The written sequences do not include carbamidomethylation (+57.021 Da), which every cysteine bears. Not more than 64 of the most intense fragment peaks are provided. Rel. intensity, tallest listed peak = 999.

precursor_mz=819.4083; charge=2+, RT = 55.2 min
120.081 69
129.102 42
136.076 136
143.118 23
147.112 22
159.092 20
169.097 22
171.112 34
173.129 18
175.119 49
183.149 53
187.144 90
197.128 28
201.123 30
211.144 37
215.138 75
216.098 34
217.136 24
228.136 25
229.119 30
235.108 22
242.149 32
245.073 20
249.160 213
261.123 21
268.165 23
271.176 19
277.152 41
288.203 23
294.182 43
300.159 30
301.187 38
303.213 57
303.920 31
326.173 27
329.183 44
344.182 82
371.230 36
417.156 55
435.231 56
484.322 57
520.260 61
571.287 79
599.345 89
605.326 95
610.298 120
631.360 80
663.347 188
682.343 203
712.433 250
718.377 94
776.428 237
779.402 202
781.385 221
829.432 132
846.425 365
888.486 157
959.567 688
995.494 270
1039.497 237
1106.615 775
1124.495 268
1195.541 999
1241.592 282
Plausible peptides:
1) TLEVAEDVWAETFK: 99%
PTMs: none; Precursor mass error: +2.2 ppm; Intensity explained: 26%; Bond coverage: 7 of 13; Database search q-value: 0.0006
Annotated peaks: 120.08 Imm-F | 129.10 y1-18 | 147.11 y1 | 159.09 Imm-W | 187.14 a2 | 197.13 b2-18 | 215.14 b2 | 277.15 y2-17 | 294.18 y2 | 326.17 b3-18 | 344.18 b3 | 781.39 y6 | 995.49 y8 | 1195.54 y10

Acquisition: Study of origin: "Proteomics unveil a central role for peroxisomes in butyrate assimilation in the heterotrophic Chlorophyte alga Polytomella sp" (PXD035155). Material from Polytomella sp. SAG 198.80 was analysed. Sample details: strain: SAG 198.80; material: cells; medium: HBP medium with butyrate (1 gC/L); time: exponential growth phase. Protein digestion was performed with trypsin. Which instrument? Q Exactive HF.